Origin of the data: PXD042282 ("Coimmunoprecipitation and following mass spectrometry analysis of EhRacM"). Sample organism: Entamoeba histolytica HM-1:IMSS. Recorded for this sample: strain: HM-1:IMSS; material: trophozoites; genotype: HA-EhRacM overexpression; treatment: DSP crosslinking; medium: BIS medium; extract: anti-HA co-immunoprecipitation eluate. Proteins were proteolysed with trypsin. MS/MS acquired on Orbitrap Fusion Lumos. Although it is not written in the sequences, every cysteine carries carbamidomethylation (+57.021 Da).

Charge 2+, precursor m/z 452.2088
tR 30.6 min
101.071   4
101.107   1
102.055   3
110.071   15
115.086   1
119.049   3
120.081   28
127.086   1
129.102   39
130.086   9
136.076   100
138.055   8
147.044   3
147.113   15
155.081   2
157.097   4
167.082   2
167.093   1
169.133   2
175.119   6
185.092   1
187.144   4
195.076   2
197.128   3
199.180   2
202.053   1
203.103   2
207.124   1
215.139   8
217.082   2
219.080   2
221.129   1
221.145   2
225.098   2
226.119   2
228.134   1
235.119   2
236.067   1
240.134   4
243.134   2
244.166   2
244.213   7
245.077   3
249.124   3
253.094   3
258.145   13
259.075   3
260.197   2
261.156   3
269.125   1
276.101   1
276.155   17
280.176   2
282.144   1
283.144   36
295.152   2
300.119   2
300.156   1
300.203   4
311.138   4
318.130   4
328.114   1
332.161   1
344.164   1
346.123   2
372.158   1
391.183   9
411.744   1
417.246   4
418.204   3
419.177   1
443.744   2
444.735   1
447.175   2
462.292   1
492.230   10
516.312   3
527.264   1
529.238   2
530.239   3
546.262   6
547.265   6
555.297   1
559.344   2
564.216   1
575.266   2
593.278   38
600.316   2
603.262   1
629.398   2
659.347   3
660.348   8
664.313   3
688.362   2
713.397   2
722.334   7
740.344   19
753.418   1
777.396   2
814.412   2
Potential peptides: {"YFTTDEK": "confident"}
Molecular formula: C41H58N8O15
Calculated mass: 902.4022 Da
Intensity explained: 65%
Cleavages seen: 6 of 6
Organism: Entamoeba histolytica
Measured neutral mass: 902.403 Da
Stretches of unproven order: none
Peaks accounted for:
* 101.107 = imm. K
* 102.055 = imm. E
* 120.081 = imm. F
* 129.102 = y1-18
* 130.086 = y1-17
* 136.076 = imm. Y
* 147.113 = y1
* 185.092 = internal-TT-18
* 203.103 = internal-TT
* 217.082 = internal-TD
* 221.129 = internal-FT-28
* 245.077 = internal-DE
* 249.124 = internal-FT
* 258.145 = y2-18
* 276.155 = y2
* 283.144 = a2
* 300.119 = internal-TTD-18
* 311.138 = b2
* 318.130 = internal-TTD
* 328.114 = internal-TDE-18
* 346.123 = internal-TDE
* 391.183 = y3
* 447.175 = internal-TTDE
* 492.230 = y4
* 575.266 = y5-18
* 593.278 = y5
* 722.334 = y6-18
* 740.344 = y6